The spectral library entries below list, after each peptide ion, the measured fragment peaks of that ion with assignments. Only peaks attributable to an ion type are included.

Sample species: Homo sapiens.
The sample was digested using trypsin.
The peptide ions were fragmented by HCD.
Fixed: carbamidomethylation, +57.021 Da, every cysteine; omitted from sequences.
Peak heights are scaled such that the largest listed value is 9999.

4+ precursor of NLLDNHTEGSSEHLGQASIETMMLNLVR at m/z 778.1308
* 175.119	6630 y1
* 200.139	5326 a2
* 228.134	2969 b2
* 274.187	1616 y2
* 501.314	5922 y4
* 614.398	7507 y5
* 745.437	9999 y6
* 866.897	2841 b16^2
* 876.480	4769 y7
* 902.413	3741 b17^2
* 936.926	7866 b18-18^2
* 945.932	4663 b18^2
* 977.528	5089 y8
* 1066.995	3680 b20^2
* 1106.568	3369 y9
* 1108.511	4337 b21-18^2
* 1117.517	1883 b21^2
* 1219.651	532 y10
* 1297.564	470 b12
* 1306.684	466 y11
* 1434.633	563 b13
* 1547.716	430 b14
* 1562.789	304 y14
Match probability: 0.99

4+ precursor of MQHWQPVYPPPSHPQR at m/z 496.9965
* 110.071	4909 H immonium
* 136.076	9999 Y immonium
* 175.119	3781 y1
* 305.831	663 y8^3
* 356.155	795 b5^2
* 361.190	1992 y6^2
* 397.165	1318 b3
* 409.717	7460 y7^2
* 458.243	4716 y8^2
* 583.244	834 b4
* 662.326	654 precursor^3
* 711.302	2783 b5
* 721.374	3479 y6
* 818.426	5087 y7
* 907.422	503 b7
* 915.479	873 y8
* 1078.550	221 y9
Match probability: 0.99

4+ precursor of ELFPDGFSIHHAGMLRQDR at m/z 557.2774
* 110.071	1941 H immonium
* 120.081	9999 F immonium
* 175.119	2358 y1
* 201.123	482 int. SI
* 213.087	1020 int. PD
* 215.139	4238 a2
* 225.123	525 b2-18
* 243.134	1745 b2
* 270.108	727 int. PDG
* 361.854	450 y9^3
* 407.541	600 y10^3
* 459.979	1467 y16^4
* 460.229	1313 y16^4 iso1
* 473.748	807 y8^2
* 542.276	3630 y9^2
* 580.618	1703 y15^3
* 610.807	2447 y10^2
* 612.969	3161 y16^3
* 710.865	2215 y12^2
* 784.400	625 y13^2
* 812.909	2336 y14^2
* 861.914	540 y15-17^2
* 870.424	2724 y15^2
* 918.950	325 y16^2
* 929.467	257 y8-17
* 1066.526	131 y9-17
Match probability: 0.99